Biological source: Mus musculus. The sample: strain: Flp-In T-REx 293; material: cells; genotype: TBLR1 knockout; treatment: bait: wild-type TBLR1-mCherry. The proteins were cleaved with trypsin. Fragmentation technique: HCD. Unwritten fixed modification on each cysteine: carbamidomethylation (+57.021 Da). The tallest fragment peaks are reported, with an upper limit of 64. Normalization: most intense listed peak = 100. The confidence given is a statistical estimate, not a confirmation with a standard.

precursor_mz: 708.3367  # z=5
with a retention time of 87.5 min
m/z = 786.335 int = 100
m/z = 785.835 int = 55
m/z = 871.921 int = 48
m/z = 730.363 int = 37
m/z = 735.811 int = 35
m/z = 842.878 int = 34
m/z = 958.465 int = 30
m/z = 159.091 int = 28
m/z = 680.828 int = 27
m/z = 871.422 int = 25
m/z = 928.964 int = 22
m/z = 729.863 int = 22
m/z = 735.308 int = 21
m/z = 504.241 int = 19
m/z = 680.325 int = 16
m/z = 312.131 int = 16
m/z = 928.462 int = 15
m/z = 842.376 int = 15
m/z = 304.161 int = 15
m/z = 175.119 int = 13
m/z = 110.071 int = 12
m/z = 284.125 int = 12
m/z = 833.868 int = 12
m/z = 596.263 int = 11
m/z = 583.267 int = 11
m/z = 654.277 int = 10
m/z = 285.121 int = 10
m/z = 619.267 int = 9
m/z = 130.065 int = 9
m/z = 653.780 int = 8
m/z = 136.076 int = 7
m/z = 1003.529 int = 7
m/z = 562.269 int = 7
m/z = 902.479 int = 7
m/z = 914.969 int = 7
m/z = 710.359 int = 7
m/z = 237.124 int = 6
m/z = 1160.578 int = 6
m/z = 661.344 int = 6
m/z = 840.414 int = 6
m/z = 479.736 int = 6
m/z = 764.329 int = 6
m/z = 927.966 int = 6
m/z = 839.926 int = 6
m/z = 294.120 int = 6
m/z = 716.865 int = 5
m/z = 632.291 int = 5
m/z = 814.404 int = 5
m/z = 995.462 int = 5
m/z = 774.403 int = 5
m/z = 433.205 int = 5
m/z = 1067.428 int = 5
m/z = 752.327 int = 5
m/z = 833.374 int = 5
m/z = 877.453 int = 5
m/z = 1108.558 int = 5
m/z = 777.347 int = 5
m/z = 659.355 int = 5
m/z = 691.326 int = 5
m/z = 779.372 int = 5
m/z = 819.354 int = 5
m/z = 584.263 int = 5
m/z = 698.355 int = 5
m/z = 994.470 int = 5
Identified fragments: 175.12 y1, 304.16 y2, 433.21 y3, 504.24 y4, 619.27 y5, 819.35 y7, 596.26 y10++, 653.78 y11++, 735.31 y12++, 785.84 y13++, 842.38 y14++, 583.27 b5, 680.33 b6, 994.47 b9, 729.86 b13++, 871.42 b16++, 927.97 b17++, 833.37 y14-H2O++, 833.87 y14-NH3++, 284.13 PAD internal, 110.07 imm H, 136.08 imm Y, 654.28 y11++ isotope, 730.36 b13++ isotope, 735.81 y12++ isotope, 786.34 y13++ isotope, 871.92 b16++ isotope
Peptide call: M[Oxidation]LNHAPSVQIHDVPADLLTYDRTDEADAEER
Estimated confidence: very high, 98%
Calculated mass: 3536.6478 Da
Precursor error: -0.2 ppm
Explained intensity: 61%
Bond coverage: 16 of 30
Species: Mus musculus